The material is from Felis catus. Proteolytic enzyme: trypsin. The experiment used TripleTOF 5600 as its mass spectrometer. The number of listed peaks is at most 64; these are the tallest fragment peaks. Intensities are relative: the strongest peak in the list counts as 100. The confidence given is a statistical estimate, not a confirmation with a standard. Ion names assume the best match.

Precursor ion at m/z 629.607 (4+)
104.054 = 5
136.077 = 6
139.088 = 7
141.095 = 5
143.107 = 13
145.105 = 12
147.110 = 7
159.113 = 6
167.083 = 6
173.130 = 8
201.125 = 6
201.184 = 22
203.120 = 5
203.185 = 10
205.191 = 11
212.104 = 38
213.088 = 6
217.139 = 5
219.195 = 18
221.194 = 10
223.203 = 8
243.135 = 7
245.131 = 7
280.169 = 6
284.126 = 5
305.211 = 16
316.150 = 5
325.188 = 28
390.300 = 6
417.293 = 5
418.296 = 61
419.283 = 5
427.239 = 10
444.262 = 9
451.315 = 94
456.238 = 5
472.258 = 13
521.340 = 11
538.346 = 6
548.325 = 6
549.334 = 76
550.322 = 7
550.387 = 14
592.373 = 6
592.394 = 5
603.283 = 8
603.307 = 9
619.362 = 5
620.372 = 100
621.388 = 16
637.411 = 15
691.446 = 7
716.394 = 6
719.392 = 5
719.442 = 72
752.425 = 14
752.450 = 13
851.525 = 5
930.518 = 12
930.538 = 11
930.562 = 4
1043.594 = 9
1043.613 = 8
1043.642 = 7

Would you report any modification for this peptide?
Yes, the following: an iTRAQ 8-plex tag on the N-terminus and an iTRAQ 8-plex tag on K17.

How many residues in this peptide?
17 amino acid residues.

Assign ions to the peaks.
451.315 -> y1; 550.387 -> y2; 637.411 -> y3; 752.450 -> y4; 851.525 -> y5; 418.296 -> b1; 549.334 -> b2; 620.372 -> b3; 719.442 -> b4; 930.538 -> b6; 1043.613 -> b7; 390.300 -> a1; 521.340 -> a2; 592.373 -> a3; 691.446 -> a4; 173.130 -> internal TV-CO; 201.125 -> internal TV; 212.104 -> internal PN; 243.135 -> internal LE; 245.131 -> internal ML; 316.150 -> internal TVD; 325.188 -> internal PNL; 472.258 -> internal PNLF; 104.054 -> imm(M); 305.211 -> cleaved tag

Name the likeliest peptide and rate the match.
(+304.21)-LMAVPNLFMLETVDSVK(+304.21) - 99%

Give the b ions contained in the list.
b1, b2, b3, b4, b6 and b7.